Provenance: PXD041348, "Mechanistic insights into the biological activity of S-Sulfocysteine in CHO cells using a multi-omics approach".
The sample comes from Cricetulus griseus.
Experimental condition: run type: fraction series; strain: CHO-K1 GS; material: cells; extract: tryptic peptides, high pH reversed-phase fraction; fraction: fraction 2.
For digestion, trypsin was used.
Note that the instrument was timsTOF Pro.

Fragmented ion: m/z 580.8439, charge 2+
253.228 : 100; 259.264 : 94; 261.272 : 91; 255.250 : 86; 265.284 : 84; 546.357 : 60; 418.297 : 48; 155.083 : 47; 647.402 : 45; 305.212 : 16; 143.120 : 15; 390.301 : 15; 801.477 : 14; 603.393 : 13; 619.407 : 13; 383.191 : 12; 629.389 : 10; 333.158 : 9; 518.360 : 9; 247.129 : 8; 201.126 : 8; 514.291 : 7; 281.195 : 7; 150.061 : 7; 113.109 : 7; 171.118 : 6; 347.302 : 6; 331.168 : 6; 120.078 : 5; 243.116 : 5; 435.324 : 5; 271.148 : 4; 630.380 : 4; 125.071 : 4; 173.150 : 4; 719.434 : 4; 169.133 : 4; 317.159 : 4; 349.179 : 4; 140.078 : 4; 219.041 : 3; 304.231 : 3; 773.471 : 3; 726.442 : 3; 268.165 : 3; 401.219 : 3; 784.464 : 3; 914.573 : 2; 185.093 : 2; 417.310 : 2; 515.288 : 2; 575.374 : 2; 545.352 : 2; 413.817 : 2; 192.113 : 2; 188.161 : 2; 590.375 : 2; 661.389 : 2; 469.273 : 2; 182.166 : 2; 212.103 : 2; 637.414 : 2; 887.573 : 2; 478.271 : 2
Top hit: [+304.2071]-LQTPGLDL [0.95]
Chemical formula: C46[13C]7H90N10[15N]2O16; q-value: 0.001; Residues whose order the peaks leave open: P4-G5, D7-L8
Interpreted peaks: y(2) at 247.129 | y(5) at 514.291 | b(1) at 418.297 | b(2) at 546.357 | b(3) at 647.402 | b(5) at 801.477 | b(6) at 914.573 | b(3)-H2O at 629.389 | b(3)-NH3 at 630.380 | b(4)-H2O at 726.442 | b(5)-NH3 at 784.464 | a(1) at 390.301 | a(2) at 518.360 | a(3) at 619.407 | internal PGL at 268.165 | internal PGLD at 383.191 | cleaved tag at 305.212